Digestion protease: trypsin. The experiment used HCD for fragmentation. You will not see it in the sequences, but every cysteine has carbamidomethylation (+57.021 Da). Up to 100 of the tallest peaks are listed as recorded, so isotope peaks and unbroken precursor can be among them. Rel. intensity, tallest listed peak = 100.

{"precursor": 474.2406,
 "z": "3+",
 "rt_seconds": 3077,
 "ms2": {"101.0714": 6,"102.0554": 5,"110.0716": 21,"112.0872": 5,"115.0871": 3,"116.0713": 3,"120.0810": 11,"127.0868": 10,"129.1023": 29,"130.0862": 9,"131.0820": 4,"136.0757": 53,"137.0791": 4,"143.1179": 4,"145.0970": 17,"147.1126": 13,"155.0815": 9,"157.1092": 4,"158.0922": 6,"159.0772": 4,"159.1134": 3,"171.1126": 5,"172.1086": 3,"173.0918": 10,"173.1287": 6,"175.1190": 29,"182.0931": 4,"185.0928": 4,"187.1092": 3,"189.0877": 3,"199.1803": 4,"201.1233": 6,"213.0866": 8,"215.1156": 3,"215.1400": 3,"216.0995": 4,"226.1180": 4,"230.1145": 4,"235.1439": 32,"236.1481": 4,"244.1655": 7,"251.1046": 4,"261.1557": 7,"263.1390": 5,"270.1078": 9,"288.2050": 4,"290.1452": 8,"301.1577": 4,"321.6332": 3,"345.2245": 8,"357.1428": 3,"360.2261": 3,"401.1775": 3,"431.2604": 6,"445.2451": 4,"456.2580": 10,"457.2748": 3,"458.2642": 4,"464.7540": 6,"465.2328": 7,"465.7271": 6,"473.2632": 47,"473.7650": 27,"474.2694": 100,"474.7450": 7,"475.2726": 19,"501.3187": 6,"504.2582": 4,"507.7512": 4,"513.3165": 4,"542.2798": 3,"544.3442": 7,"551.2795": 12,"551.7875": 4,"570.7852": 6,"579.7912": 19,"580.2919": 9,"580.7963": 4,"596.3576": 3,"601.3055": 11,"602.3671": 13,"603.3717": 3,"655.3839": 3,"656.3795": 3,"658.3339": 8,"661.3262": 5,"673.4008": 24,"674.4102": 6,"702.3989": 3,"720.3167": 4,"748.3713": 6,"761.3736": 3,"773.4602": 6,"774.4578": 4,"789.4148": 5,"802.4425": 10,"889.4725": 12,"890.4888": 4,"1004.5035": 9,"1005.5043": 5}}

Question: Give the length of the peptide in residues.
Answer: Residues: 13.

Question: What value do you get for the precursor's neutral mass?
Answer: Result 1419.700 Da; calc: (m/z − 1.00728) × 3.

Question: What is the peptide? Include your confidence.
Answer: VYGPDSEATTRPK
ID confidence: 0.99

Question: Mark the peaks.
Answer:
y1	147.11
y2	244.17
y4	501.32
y5	602.37
y6	673.40
y7	802.44
y8	889.47
y8^2	445.25
y9	1004.50
y10^2	551.28
y11^2	579.79
y12^2	661.33
b2	263.14
y1-H2O	129.10
y1-NH3	130.09
y6-H2O	655.38
y6-NH3	656.38
y10-H2O^2	542.28
y11-H2O^2	570.79
a2	235.14
internal GPD	270.11
internal GPDS	357.14
internal TTRP	456.26
imm E	102.06
imm R-NH3	112.09
imm Y	136.08
imm Y isotope	137.08
a2 isotope	236.15
y11^2 isotope	580.29
y11^2 2nd isotope	580.80
y5 isotope	603.37
y6 isotope	674.41
y9 isotope	1005.50